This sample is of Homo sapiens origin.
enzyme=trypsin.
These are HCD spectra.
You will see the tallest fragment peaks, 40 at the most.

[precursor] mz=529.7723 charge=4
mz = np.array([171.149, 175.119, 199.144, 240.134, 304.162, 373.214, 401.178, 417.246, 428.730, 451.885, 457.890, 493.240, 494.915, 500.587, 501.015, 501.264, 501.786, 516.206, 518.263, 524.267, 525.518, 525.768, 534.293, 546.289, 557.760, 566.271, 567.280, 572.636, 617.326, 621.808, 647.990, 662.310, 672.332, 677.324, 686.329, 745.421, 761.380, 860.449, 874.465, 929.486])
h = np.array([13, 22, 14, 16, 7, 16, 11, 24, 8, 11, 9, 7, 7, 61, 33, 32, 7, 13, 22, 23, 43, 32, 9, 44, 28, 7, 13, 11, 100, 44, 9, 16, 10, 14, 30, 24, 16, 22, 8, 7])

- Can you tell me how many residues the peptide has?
  Residues: 17.

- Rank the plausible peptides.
  DREDREALEKEKAEIER
How sure: very strong

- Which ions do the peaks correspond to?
  617.326: y5
500.587: b12^3
546.289: y4
621.808: b10^2
525.518: precursor-NH3^4
501.015: y16^4
501.264: y16^4+i
525.768: precursor-NH3^4+i
686.329: b11^2
557.760: b9^2
417.246: y3
745.421: y6
524.267: b13^3
175.119: y1
373.214: y6^2
677.324: b11-H2O^2
567.280: b14^3
516.206: b4
572.636: y14^3
401.178: b3
534.293: y13^3
647.990: b16^3
457.890: b11^3
874.465: y7
428.730: y7-H2O^2
501.786: y8^2
493.240: b8^2
304.162: y2